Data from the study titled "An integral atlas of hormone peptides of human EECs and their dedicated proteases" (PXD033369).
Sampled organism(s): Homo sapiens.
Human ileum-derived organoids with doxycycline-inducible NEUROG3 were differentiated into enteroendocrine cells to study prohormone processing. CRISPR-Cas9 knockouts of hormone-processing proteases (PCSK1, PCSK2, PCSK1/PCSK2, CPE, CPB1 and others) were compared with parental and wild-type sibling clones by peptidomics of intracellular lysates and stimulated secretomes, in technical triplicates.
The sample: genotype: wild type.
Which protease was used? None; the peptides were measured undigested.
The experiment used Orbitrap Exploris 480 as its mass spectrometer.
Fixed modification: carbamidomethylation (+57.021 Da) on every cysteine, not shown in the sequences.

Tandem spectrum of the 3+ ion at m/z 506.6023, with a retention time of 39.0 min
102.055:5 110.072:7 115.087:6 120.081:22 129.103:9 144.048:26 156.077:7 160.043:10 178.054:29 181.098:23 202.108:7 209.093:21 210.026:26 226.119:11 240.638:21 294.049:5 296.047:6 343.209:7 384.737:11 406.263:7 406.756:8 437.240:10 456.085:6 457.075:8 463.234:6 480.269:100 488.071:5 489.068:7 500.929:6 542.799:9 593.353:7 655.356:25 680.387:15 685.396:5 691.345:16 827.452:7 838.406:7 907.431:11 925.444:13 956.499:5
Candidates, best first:
1. [-17.0265]-QPPQKEFSIPRAH, 0.99
PTMs: cyclisation to pyroglutamate on the N-terminus | Calculated monoisotopic mass: 1516.7787 Da | Error: +4.2 ppm | Backbone bonds with an ion: 8 of 12 | Source protein: Retinoic acid-induced protein 3 (GPRC5A, Q8NFJ5) | Protein's organism: Homo sapiens | Order not shown by the fragments: Q1-P2, P3-Q4, P10-A12
Marked peaks:
  156.077 y1
  480.269 y4
  240.638 y4^2
  593.353 y5
  680.387 y6
  827.452 y7
  956.499 y8
  542.799 y9^2
  655.356 y11^2
  437.240 y11^3
  209.093 b2
  691.345 b6
  838.406 b7
  925.444 b8
  907.431 b8-H2O
  181.098 a2
  500.929 precursor-NH3^3
  226.119 internal-PQ
  102.055 immonium E
  110.072 immonium H
  120.081 immonium F